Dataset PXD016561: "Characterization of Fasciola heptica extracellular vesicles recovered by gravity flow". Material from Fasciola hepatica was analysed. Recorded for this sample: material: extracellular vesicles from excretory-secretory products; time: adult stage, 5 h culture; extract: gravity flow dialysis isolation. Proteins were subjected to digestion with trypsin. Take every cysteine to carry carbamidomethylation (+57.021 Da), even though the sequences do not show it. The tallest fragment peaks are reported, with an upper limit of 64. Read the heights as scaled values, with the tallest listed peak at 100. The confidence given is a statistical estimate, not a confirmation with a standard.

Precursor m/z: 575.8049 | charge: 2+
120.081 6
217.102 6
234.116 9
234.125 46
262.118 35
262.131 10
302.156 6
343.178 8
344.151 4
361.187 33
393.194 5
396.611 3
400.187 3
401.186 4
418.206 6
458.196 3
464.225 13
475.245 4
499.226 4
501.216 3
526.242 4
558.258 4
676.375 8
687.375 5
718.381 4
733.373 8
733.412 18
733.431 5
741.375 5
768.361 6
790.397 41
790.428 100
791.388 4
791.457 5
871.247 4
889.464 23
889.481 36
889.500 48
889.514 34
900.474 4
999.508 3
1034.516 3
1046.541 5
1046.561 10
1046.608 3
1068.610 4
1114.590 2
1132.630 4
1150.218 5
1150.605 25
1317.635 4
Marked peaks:
y8+ 790.428
y9+ 889.500
a2+ 234.125
b2+ 262.118
b3+ 361.187
parent+ 1150.605
b9+ 889.464
y7+ 733.412
y4+ 464.225
y6+ 676.375
b3-H2O+ 343.178
b4+ 418.206
immonium F 120.081
y3+ 393.194
b7+ 687.375
b4-NH3+ 401.186
b5-NH3+ 458.196
Sequence: NFVGGVLAMSR
Match confidence: confident
PTMs: none
Monoisotopic mass: 1149.5965 Da
Precursor error: -1.1 ppm
Explained intensity: 60%
From protein: Beta-1,4-galactosyltransferase (D915_005694, A0A4E0R8Z2)
Protein positions: 219-229
Protein's organism: Fasciola hepatica
Precursor neutral mass: 1149.595 Da
Order taken from the database: N1-F2, V6-L7, S10-R11